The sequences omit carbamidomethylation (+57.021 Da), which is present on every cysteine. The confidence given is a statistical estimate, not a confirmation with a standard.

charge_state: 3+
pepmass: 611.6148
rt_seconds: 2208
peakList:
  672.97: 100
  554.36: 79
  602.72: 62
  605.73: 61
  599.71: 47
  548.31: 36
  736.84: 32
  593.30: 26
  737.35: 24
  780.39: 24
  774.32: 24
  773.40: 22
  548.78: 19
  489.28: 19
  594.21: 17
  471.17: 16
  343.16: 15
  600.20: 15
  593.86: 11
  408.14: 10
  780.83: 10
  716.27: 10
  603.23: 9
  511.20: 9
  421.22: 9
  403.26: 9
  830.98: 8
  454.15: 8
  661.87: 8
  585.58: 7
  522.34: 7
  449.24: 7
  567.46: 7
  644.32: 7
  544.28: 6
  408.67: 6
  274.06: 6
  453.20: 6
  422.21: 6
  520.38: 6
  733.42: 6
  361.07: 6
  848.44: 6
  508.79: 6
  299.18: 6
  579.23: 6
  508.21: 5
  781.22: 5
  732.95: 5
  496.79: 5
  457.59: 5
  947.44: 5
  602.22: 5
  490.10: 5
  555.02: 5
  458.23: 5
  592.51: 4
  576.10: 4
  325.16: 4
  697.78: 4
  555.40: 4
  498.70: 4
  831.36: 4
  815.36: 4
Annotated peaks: 815.36: y6 | 408.14: y6(2+) | 522.34: y8(2+) +EV | 672.97: y11(2+) +GDE | 736.84: y12(2+) +Q | 780.39: y13(2+) +S | 830.98: y14(2+) +T | 554.36: y14(3+) | 274.06: b3 +GDT | 361.07: b4 +S | 489.28: b5 +Q | 343.16: b4-H2O | 471.17: b5-H2O | 605.73: p-H2O(3+) | 490.10: b5 13C
Top hit: GDTSQGDEEVRENIQR
Conf.: 0.99
Competing matches: none
Bonds covered: 6 of 15; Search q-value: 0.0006; From protein: t-SNARE coiled-coil homology domain-containing protein (AB1Y20_010987, A0AB34IP39); Protein's organism: Prymnesium parvum; Precursor neutral mass: 1831.823 Da

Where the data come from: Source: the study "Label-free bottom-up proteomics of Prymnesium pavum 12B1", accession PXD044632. Biological source: Prymnesium parvum. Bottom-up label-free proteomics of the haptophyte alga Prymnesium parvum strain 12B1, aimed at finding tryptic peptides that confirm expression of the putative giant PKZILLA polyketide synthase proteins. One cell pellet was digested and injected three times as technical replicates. The sample: strain: 12B1; material: lyophilized cell pellet; extract: tryptic peptides (urea/SDS lysate). The proteins underwent trypsin digestion. How were the spectra acquired? On Orbitrap Fusion, using CID. Fragment tolerance: 0.5 m/z.